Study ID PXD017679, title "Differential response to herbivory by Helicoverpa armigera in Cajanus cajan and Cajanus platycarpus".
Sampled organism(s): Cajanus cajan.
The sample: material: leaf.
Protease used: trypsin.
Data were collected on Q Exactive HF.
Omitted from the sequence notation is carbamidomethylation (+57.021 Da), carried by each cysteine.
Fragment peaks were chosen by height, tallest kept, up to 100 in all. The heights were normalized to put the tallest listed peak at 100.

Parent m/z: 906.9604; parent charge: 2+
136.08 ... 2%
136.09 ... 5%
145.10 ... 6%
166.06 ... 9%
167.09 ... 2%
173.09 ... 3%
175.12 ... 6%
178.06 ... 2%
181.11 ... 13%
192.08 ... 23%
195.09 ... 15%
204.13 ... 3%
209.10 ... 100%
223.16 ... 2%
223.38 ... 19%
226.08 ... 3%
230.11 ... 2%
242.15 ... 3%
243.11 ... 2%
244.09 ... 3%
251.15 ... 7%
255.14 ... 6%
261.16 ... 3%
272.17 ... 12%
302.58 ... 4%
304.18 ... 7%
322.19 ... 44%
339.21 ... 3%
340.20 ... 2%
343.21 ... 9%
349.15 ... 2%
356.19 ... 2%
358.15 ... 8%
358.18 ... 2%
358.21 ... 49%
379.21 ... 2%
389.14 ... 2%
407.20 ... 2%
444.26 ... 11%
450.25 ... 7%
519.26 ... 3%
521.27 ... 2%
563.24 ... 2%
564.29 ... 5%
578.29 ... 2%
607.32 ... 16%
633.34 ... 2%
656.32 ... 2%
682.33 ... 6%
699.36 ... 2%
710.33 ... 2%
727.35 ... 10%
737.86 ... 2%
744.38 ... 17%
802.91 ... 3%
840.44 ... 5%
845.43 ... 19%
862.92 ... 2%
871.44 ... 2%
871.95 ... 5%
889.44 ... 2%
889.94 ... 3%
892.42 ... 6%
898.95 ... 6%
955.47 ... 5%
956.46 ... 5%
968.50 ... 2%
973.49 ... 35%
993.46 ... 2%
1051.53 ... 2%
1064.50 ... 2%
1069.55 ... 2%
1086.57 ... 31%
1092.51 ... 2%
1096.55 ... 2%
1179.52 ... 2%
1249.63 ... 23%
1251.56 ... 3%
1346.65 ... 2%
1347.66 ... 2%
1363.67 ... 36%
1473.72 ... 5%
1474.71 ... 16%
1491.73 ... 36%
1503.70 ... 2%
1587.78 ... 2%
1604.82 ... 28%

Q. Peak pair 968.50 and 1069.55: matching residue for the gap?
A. The peaks are 101.05 apart, matching threonine (T) with residue mass 101.05.

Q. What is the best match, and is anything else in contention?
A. AHLQNYIQTHYTAPR - 99%

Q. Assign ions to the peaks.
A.
- 136.08: imm. Y
- 145.10: TA-CO internal
- 173.09: TA internal
- 175.12: y1
- 181.11: a2
- 209.10: b2
- 223.16: HL-CO internal
- 230.11: QT internal
- 242.15: LQ internal
- 243.11: QN internal
- 251.15: HL internal
- 255.14: y2-NH3
- 272.17: y2
- 304.18: b3-H2O
- 322.19: b3
- 343.21: y3
- 356.19: LQN internal
- 379.21: HLQ internal
- 444.26: y4
- 450.25: b4
- 519.26: LQNY internal
- 564.29: b5
- 607.32: y5
- 699.36: a6
- 727.35: b6
- 737.86: y12-NH3++
- 744.38: y6
- 802.91: y13++
- 840.44: b7
- 845.43: y7
- 862.92: y14-NH3++
- 871.44: y14++
- 955.47: y8-H2O
- 956.46: y8-NH3
- 968.50: b8
- 973.49: y8
- 1051.53: b9-H2O
- 1069.55: b9
- 1086.57: y9
- 1249.63: y10
- 1346.65: y11-NH3
- 1347.66: y11-NH3 13C
- 1363.67: y11
- 1473.72: y12-H2O
- 1474.71: y12-NH3
- 1491.73: y12
- 1587.78: y13-NH3
- 1604.82: y13

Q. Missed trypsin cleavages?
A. It has none.

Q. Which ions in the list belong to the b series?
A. b2, b3, b4, b5, b6, b7, b8 and b9.

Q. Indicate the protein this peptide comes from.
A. Mitochondrial-processing peptidase subunit beta (KK1_030138, A0A151S069), residues 119 to 133.

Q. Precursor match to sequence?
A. From the calculated m/z, 906.9606, an error of -0.3 ppm follows.